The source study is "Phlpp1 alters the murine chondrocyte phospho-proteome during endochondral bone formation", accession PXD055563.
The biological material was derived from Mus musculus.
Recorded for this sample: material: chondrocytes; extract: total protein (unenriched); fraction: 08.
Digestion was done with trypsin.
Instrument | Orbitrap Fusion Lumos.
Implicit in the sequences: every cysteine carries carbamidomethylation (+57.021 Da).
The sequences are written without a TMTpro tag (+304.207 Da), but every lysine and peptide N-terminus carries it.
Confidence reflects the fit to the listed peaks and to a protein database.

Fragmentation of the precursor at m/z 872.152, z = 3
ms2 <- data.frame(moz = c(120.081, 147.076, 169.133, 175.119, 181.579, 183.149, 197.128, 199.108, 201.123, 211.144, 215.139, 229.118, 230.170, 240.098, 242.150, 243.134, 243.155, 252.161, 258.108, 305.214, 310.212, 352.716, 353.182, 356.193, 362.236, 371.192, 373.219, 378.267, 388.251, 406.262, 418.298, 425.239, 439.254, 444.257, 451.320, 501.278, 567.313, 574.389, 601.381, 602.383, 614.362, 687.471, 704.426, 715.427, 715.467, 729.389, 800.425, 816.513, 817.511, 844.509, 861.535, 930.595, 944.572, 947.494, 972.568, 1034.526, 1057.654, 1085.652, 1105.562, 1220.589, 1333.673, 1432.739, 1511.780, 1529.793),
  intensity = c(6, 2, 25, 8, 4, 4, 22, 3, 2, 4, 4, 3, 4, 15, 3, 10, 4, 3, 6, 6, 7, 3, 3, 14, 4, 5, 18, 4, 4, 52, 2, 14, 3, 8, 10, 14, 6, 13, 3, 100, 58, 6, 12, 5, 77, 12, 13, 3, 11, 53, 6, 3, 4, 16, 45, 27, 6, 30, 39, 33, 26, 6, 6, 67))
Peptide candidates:
* TPVLEQLPVLDASFADLGAPTR (0.99)
PTMs: only the fixed ones; Elemental formula: C112[13C]7H193N27[15N]2O36; Cleavages seen: 19 of 21; From protein: Collagen alpha-2(XI) chain (Col11a2, Q64739); Location: 1702-1723; Protein's organism: Mus musculus; Precursor neutral mass: 2613.434 Da
Peak identities:
- 120.081: immonium F
- 169.133: internal PV-28
- 175.119: y1
- 183.149: internal LP-28
- 197.128: internal PV
- 199.108: internal PT
- 201.123: internal LD-28
- 211.144: internal LP
- 215.139: internal LE-28
- 229.118: internal LD
- 240.098: internal EQ-18
- 242.150: internal QL
- 243.134: internal LE
- 258.108: internal EQ
- 305.214: tag ion
- 310.212: internal PVL
- 353.182: internal LEQ-18
- 356.193: y3-17
- 371.192: internal LEQ
- 373.219: y3
- 378.267: a1
- 406.262: b1
- 425.239: internal PVLD
- 439.254: internal PVLE
- 444.257: y4
- 501.278: y5
- 567.313: internal PVLEQ
- 574.389: a3
- 602.383: b3
- 614.362: y6
- 687.471: a4
- 715.467: b4
- 729.389: y7
- 800.425: y8
- 816.513: a5
- 844.509: b5
- 944.572: a6
- 947.494: y9
- 972.568: b6
- 1034.526: y10
- 1057.654: a7
- 1085.652: b7
- 1105.562: y11
- 1220.589: y12
- 1333.673: y13
- 1432.739: y14
- 1511.780: y15-18
- 1529.793: y15